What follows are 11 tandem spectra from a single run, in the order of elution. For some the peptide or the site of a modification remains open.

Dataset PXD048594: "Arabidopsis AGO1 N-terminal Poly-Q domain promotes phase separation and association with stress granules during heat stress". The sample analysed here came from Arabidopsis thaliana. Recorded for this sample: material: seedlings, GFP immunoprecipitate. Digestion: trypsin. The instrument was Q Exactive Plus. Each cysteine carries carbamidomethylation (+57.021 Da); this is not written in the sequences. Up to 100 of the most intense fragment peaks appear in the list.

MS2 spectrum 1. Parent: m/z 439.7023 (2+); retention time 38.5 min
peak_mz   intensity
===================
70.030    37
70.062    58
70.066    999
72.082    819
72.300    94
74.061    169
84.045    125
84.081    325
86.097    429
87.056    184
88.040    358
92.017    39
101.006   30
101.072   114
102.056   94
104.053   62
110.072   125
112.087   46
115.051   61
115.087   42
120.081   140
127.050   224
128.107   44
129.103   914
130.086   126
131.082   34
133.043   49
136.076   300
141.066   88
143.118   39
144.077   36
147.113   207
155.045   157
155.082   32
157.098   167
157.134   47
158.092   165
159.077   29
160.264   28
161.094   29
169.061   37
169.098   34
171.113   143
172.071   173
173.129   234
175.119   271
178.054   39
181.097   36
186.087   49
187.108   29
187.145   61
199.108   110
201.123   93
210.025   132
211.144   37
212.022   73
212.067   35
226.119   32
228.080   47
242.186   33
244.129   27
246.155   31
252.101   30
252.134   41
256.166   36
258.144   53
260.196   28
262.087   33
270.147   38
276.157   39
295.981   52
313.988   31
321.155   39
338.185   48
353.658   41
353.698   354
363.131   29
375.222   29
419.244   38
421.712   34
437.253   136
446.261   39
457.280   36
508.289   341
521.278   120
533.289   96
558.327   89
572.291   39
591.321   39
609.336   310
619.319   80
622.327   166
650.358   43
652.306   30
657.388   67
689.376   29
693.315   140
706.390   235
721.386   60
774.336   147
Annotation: 175.119 is y1 +R, 419.244 is y3 +MI, 533.289 is y4 +N, 693.315 is y5 +C, 186.087 is b2 +NA, 169.061 is b2-NH3, 87.056 is a1, 158.092 is a2, 86.097 is immonium L/I, 104.053 is immonium M, 112.087 is immonium R-NH3, 133.043 is immonium C(cam)
Assignment: NACNMIR [probable]
Cleavages seen: 4 of 6 | Measured neutral mass: 877.390 Da

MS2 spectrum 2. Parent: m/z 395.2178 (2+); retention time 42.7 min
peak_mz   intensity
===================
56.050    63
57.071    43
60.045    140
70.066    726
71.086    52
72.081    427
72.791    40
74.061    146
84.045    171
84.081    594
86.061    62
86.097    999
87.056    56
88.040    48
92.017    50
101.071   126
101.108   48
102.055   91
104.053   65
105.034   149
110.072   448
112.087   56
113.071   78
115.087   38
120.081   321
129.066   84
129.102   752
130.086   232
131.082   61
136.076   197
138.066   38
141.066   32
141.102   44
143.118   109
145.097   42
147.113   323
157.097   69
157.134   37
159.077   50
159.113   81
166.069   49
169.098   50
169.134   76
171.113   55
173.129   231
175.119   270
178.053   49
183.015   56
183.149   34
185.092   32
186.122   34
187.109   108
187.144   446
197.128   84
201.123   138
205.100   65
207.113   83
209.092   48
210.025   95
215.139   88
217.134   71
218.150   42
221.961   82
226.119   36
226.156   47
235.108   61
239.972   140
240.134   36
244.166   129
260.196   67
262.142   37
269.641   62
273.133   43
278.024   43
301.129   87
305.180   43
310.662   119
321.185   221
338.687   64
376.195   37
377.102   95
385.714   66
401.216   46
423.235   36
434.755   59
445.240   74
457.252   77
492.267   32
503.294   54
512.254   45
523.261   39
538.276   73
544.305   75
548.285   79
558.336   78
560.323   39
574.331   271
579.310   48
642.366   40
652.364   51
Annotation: 147.113 is y1 +K, 218.150 is y2 +A, 305.180 is y3 +S, 652.364 is y6 +YAI, 301.129 is b2 +HY, 129.102 is y1-H2O, 130.086 is y1-NH3, 201.123 is y2-NH3, 273.133 is a2, 60.045 is immonium S, 84.081 is immonium K-NH3, 86.097 is immonium L/I, 101.108 is immonium K, 110.072 is immonium H, 136.076 is immonium Y
Assignment: HYAISAK [likely]; else FPVSNPK as its M+1 isotope [unlikely]
Measured neutral mass: 788.421 Da

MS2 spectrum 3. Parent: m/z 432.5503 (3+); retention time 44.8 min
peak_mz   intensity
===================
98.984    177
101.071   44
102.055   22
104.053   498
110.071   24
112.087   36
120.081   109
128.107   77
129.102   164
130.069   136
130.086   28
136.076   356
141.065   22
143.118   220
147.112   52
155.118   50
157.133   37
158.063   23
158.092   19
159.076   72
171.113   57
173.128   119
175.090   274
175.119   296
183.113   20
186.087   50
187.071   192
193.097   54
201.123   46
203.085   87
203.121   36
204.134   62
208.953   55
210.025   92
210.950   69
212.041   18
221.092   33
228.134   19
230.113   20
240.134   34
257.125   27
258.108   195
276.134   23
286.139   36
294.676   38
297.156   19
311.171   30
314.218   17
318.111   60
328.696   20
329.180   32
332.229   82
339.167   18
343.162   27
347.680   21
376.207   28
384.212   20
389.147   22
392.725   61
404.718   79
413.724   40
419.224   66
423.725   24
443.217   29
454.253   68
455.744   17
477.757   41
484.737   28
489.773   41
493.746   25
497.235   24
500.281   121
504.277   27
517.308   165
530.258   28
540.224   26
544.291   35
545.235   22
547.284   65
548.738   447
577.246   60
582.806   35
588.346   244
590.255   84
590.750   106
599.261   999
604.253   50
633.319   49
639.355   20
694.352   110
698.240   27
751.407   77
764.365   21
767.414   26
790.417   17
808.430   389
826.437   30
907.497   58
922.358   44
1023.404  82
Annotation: 147.112 is y1 +K, 204.134 is y2 +G, 332.229 is y3 +K, 517.308 is y5 +GQ, 588.346 is y6 +A, 294.676 is y6^2, 751.407 is y7 +Y, 376.207 is y7^2, 808.430 is y8 +G, 404.718 is y8^2, 907.497 is y9 +V, 454.253 is y9^2, 489.773 is y10^2 +A, 547.284 is y11^2 +D, 582.806 is y12^2 +A, 203.085 is b2 +MA, 318.111 is b3 +D, 389.147 is b4 +A, 545.235 is b6 +VG, 129.102 is y1-H2O, 130.086 is y1-NH3, 314.218 is y3-H2O, 500.281 is y5-NH3, 175.090 is a2, 228.134 is AVG internal, 257.125 is AGQ internal, 258.108 is ADA internal, 286.139 is DAV internal, 343.162 is DAVG internal, 101.071 is immonium Q, 104.053 is immonium M, 136.076 is immonium Y
Assignment: MADAVGYAGQKGK [confident]
Cleavages seen: 11 of 12 | From protein: Oleosin 21.2 kDa (At5g40420, Q39165) | Location: 149-161 | Organism: Arabidopsis thaliana | Measured neutral mass: 1294.629 Da

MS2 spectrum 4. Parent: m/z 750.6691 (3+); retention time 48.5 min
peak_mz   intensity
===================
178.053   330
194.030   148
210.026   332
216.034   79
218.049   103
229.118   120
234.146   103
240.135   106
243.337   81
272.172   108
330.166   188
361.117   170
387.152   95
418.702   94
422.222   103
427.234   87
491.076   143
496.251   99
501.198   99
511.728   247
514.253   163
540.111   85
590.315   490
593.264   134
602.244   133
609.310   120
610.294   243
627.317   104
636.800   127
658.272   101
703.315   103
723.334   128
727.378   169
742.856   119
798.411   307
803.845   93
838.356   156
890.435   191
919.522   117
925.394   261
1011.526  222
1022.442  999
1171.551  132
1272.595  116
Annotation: 234.146 is y2 +SK, 723.334 is y7, 838.356 is y8 +D, 925.394 is y9 +S, 1022.442 is y10 +P, 511.728 is y10^2, 627.317 is b6, 803.845 is y16-NH3^2, 240.135 is b2-NH3, 496.251 is b5-NH3, 609.310 is b6-H2O, 610.294 is b6-NH3, 387.152 is PSSD internal, 602.244 is PSSDNT internal
Assignment: QKNAANPSSDNTPSDSGDVMSK [probable]
Cleavages seen: 6 of 21 | Measured neutral mass: 2248.985 Da

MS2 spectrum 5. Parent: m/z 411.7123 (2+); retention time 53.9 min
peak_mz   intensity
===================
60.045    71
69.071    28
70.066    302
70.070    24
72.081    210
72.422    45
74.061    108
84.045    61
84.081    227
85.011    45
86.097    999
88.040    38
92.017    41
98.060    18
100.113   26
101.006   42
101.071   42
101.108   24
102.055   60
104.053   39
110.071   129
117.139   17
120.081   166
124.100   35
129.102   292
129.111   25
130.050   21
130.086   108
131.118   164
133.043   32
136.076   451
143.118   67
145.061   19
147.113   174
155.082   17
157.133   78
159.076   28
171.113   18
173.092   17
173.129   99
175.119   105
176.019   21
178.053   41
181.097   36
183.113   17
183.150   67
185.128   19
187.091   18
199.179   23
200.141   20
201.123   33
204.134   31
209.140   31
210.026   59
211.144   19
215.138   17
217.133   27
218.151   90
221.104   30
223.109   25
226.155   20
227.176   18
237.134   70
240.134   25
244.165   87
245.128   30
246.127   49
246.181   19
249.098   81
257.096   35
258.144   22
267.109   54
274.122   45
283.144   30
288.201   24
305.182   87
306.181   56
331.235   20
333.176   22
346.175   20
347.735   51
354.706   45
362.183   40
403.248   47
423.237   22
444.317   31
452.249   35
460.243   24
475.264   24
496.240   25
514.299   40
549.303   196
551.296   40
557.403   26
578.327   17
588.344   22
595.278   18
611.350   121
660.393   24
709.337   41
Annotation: 147.113 is y1 +K, 204.134 is y2 +G, 305.182 is y3 +T, 452.249 is y4 +F, 549.303 is y5 +P, 709.337 is y6 +C, 274.122 is b2 +IC, 129.102 is y1-H2O, 130.086 is y1-NH3, 246.127 is a2, 346.175 is PFT internal, 70.066 is immonium P, 74.061 is immonium T, 84.081 is immonium K-NH3, 86.097 is immonium L/I, 101.108 is immonium K, 120.081 is immonium F, 133.043 is immonium C(cam)
Assignment: ICPFTGK [confident]
Cleavages seen: 6 of 6 | Measured neutral mass: 821.410 Da

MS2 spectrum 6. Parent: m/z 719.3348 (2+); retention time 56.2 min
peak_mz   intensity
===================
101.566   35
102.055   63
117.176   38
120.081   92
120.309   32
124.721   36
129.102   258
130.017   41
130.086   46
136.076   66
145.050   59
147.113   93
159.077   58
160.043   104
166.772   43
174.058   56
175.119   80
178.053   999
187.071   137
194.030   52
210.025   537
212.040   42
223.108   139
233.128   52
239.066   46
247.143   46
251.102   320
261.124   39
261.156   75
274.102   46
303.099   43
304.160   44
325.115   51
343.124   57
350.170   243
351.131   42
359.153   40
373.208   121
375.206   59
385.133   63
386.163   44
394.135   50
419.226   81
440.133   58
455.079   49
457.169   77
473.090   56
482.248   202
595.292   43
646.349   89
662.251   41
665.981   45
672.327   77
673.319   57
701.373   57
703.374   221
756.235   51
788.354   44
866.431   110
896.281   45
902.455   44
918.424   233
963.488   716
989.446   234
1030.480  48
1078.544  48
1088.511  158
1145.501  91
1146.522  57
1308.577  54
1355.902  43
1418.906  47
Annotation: 147.113 is y1 +K, 261.156 is y3 +GG, 419.226 is y5 +GT, 646.349 is y8 +GGL, 703.374 is y9 +G, 866.431 is y10 +Y, 963.488 is y11 +P, 482.248 is y11^2, 187.071 is b2 +GE, 274.102 is b3 +S, 129.102 is y1-H2O, 130.086 is y1-NH3, 343.124 is b4-H2O, 457.169 is b5-H2O, 159.077 is a2, 102.055 is immonium E, 136.076 is immonium Y
Assignment: GESSNPYGGGLGTGGK [confident]
Cleavages seen: 9 of 15 | Measured neutral mass: 1436.655 Da

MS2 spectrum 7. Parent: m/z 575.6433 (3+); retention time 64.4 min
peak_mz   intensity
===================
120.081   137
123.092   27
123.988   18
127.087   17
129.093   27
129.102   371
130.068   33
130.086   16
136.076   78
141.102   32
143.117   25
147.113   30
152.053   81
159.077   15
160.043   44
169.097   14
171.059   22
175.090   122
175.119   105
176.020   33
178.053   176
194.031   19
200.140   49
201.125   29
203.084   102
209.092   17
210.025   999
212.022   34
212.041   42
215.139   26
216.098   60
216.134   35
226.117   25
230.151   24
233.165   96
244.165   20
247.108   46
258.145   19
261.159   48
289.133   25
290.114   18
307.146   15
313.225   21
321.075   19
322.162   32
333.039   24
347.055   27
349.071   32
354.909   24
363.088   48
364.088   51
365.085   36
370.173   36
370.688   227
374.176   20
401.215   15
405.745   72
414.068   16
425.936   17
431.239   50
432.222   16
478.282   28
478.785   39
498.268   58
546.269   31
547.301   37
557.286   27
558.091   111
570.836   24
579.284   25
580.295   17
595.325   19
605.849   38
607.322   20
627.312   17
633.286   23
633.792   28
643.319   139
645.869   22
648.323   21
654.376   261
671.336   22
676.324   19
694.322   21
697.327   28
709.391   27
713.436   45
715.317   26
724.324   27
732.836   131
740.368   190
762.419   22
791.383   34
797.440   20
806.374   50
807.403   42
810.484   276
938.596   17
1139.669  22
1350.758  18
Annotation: 175.119 is y1 +R, 713.436 is y6, 810.484 is y7 +P, 405.745 is y7^2, 605.849 is y12^2, 654.376 is y13^2 +P, 797.440 is y16^2 +ASQ, 203.084 is b2 +MA, 290.114 is b3 +S, 645.869 is y13-NH3^2, 709.391 is y14-H2O^2, 546.269 is b12-H2O^2, 175.090 is a2
Assignment: MASQPAGGSKPPTVQIR [confident]
Cleavages seen: 8 of 16 | Measured neutral mass: 1723.908 Da
Probable co-eluting peptide: AKIQDKEGIPPDQQR (3+, m/z 574.98): 200.140 is b2, 313.225 is b3, 431.239 is y3, 643.319 is y5, 740.368 is y6

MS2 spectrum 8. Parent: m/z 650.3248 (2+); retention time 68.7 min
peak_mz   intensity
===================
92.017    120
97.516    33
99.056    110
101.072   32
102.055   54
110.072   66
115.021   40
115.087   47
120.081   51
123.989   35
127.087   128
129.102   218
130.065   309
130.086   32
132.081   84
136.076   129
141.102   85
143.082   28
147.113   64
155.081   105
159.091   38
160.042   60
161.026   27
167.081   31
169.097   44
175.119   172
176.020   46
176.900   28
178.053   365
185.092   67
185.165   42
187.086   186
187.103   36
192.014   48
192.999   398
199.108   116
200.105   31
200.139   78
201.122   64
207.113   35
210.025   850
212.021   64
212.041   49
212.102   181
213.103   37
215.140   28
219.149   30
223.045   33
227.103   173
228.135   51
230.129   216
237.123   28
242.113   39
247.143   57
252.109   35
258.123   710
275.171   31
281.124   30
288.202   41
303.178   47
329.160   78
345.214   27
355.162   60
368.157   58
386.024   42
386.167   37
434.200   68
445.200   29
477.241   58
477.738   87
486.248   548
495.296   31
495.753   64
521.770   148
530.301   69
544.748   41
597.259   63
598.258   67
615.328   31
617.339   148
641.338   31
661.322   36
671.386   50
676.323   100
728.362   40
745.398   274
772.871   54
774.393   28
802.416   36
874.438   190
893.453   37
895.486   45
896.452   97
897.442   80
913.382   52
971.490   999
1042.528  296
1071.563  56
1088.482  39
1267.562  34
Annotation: 175.119 is y1 +R, 303.178 is y2 +Q, 530.301 is y4 +NL, 617.339 is y5 +S, 745.398 is y6 +Q, 874.438 is y7 +E, 971.490 is y8 +P, 486.248 is y8^2, 1042.528 is y9 +A, 521.770 is y9^2, 258.123 is b2 +AW, 329.160 is b3 +A, 728.362 is y6-NH3, 477.241 is y8-H2O^2, 477.738 is y8-NH3^2, 230.129 is a2, 355.162 is PEQ internal, 101.072 is immonium Q, 102.055 is immonium E, 159.091 is immonium W
Assignment: AWAPEQSNLQR [confident]
Cleavages seen: 8 of 10 | Measured neutral mass: 1298.635 Da

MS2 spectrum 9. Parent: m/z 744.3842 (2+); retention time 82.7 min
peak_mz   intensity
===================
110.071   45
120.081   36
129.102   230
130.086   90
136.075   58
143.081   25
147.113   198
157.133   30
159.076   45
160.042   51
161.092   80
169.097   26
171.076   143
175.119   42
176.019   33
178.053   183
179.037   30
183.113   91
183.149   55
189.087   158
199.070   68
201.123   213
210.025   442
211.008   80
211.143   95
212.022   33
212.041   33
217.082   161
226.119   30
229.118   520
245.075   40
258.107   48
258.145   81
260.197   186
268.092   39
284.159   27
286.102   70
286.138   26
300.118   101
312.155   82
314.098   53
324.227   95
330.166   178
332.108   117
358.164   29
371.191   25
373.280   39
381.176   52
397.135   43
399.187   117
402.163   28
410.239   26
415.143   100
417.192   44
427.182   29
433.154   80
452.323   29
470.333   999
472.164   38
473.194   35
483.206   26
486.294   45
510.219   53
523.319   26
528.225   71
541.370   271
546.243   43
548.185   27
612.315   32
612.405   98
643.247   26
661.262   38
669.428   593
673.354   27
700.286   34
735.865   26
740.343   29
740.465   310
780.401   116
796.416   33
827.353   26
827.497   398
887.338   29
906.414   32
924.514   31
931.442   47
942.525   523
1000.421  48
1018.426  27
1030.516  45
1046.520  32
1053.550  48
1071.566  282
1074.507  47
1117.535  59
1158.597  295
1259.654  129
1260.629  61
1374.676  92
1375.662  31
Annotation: 147.113 is y1 +K, 260.197 is y2 +L, 373.280 is y3 +L, 470.333 is y4 +P, 541.370 is y5 +A, 612.405 is y6 +A, 669.428 is y7 +G, 740.465 is y8 +A, 827.497 is y9 +S, 942.525 is y10 +D, 1071.566 is y11 +E, 1158.597 is y12 +S, 1259.654 is y13 +T, 1374.676 is y14 +D, 229.118 is b2 +LD, 330.166 is b3 +T, 546.243 is b5 +SE, 661.262 is b6 +D, 1018.426 is b11, 129.102 is y1-H2O, 130.086 is y1-NH3, 452.323 is y4-H2O, 924.514 is y10-H2O, 1053.550 is y11-H2O, 312.155 is b3-H2O, 399.187 is b4-H2O, 528.225 is b5-H2O, 1000.421 is b11-H2O, 201.123 is a2, 735.865 is precursor-NH3^2, 143.081 is AA internal, 159.076 is SA internal, 161.092 is TS-CO internal, 169.097 is AP internal, 171.076 is TS-H2O internal, 183.149 is PL-CO internal, 189.087 is TS internal, 199.070 is DT-H2O internal, 211.143 is PL internal, 217.082 is DT internal, 245.075 is ED internal, 314.098 is SED-H2O internal, 324.227 is PLL internal, 332.108 is SED internal, 433.154 is DTSE internal
Assignment: LDTSEDSAGAAPLLK [confident]
Cleavages seen: 14 of 14 | Measured neutral mass: 1486.754 Da

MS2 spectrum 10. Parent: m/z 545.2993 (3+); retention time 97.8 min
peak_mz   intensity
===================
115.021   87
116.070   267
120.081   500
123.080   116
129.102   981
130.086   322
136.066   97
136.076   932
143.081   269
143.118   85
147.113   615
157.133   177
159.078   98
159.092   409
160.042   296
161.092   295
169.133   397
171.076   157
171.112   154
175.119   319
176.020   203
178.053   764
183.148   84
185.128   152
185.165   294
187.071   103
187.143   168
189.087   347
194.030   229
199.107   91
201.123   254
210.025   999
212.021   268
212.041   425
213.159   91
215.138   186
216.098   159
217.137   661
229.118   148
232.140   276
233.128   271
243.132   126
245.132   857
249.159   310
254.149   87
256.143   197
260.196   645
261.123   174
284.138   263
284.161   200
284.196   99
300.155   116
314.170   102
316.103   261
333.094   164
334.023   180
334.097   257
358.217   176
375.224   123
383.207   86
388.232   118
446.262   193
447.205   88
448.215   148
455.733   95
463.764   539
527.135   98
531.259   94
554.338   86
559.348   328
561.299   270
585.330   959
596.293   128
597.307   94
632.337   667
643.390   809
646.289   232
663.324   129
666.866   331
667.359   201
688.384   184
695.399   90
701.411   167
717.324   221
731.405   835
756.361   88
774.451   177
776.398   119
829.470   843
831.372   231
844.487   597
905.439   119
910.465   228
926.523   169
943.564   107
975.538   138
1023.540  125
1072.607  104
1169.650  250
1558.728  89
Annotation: 147.113 is y1 +K, 260.196 is y2 +I, 943.564 is y8, 1072.607 is y9 +E, 1169.650 is y10 +P, 585.330 is y10^2, 666.866 is y11^2 +Y, 189.087 is b2 +ST, 129.102 is y1-H2O, 130.086 is y1-NH3, 926.523 is y8-NH3, 463.764 is y8-NH3^2, 171.076 is b2-H2O, 284.161 is b3-H2O, 161.092 is a2, 136.076 is immonium Y
Assignment: STLYPESIRTPEIK [confident]
Cleavages seen: 7 of 13 | Measured neutral mass: 1632.876 Da

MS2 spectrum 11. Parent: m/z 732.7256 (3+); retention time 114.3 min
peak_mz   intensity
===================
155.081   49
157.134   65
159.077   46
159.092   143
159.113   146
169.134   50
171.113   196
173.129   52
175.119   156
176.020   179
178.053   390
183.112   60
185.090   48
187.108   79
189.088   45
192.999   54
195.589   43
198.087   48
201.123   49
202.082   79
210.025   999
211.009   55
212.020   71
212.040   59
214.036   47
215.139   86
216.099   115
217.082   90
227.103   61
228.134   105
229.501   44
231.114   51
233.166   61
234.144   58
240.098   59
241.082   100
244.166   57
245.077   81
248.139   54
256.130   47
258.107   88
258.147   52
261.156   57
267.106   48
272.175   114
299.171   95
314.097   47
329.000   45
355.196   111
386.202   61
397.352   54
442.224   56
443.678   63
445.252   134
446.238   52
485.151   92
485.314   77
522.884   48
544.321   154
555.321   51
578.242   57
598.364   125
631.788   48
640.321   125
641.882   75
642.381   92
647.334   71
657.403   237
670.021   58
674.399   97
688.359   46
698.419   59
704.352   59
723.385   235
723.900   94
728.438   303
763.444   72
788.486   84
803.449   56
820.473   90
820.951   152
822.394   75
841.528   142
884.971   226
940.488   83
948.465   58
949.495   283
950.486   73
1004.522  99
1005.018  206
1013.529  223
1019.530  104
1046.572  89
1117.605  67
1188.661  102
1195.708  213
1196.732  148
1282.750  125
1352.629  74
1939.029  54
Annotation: 175.119 is y1 +R, 445.252 is y4 +NVG, 544.321 is y5 +V, 657.403 is y6 +I, 728.438 is y7 +A, 841.528 is y8 +L, 485.314 is y9^2 +K, 1195.708 is y11 +PE, 598.364 is y11^2, 1282.750 is y12 +S, 641.882 is y12^2, 698.419 is y13^2 +L, 884.971 is y16^2 +EDE, 949.495 is y17^2 +E, 1013.529 is y18^2 +Q, 171.113 is b2 +AV, 299.171 is b3 +Q, 940.488 is y17-H2O^2, 1004.522 is y18-H2O^2, 1005.018 is y18-NH3^2, 355.196 is PEK internal, 642.381 is y12^2 iso1
Assignment: AVQEEDELSPEKLAIVNVGR [probable]
Cleavages seen: 13 of 19 | Measured neutral mass: 2195.155 Da